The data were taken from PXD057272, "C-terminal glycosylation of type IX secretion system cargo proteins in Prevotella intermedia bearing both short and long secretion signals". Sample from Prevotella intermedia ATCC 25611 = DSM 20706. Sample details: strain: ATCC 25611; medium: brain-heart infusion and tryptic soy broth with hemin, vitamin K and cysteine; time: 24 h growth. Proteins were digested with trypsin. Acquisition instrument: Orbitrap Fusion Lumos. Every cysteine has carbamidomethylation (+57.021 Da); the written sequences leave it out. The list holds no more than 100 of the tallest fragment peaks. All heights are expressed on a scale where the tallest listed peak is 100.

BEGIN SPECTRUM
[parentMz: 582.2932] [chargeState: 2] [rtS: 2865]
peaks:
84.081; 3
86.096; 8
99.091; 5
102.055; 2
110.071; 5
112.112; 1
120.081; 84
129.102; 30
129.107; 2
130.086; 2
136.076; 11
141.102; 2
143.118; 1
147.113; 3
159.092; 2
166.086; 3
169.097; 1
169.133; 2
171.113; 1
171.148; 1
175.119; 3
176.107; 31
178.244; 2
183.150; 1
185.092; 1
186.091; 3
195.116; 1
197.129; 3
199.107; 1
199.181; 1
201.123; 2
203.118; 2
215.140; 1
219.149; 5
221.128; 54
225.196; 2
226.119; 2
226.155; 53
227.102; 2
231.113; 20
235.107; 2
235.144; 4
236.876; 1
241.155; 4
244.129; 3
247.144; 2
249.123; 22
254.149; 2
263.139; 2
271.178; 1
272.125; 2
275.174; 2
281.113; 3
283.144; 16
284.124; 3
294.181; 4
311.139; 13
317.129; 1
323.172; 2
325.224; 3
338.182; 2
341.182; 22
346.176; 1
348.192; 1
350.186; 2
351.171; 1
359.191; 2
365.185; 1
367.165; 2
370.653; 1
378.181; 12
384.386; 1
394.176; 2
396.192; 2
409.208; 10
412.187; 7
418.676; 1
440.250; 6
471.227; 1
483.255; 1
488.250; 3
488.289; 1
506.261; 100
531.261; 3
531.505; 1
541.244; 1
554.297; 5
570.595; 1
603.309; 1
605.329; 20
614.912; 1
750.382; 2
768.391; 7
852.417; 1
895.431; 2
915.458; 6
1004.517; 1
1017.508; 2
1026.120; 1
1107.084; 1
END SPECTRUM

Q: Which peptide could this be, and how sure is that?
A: {"FTFYVPKDF": "firm, 99%"}

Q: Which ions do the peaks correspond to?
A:
- 166.086: y1
- 281.113: y2
- 409.208: y3
- 506.261: y4
- 605.329: y5
- 768.391: y6
- 915.458: y7
- 249.123: b2
- 396.192: b3
- 488.250: y4-H2O
- 750.382: y6-H2O
- 231.113: b2-H2O
- 378.181: b3-H2O
- 541.244: b4-H2O
- 221.128: a2
- 169.133: int(VP-CO)
- 197.129: int(VP)
- 226.155: int(PK)
- 235.144: int(YV-CO)
- 244.129: int(KD)
- 263.139: int(YV)
- 283.144: int(FY-CO)
- 311.139: int(FY)
- 325.224: int(VPK)
- 341.182: int(PKD)
- 394.176: int(TFY-H2O)
- 412.187: int(TFY)
- 440.250: int(VPKD)
- 488.289: int(YVPK)
- 84.081: imm. K-NH3
- 120.081: imm. F
- 136.076: imm. Y

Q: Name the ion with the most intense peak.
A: The peak at m/z 506.261 is the ion y4, which here means the last 4 residues (PKDF), charge 1+.

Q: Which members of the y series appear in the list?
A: y1, y2, y3, y4, y5, y6 and y7.

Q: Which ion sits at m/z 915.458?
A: That peak, m/z 915.458, is y7: the last 7 residues (FYVPKDF), charge 1+.

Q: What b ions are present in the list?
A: b2 and b3.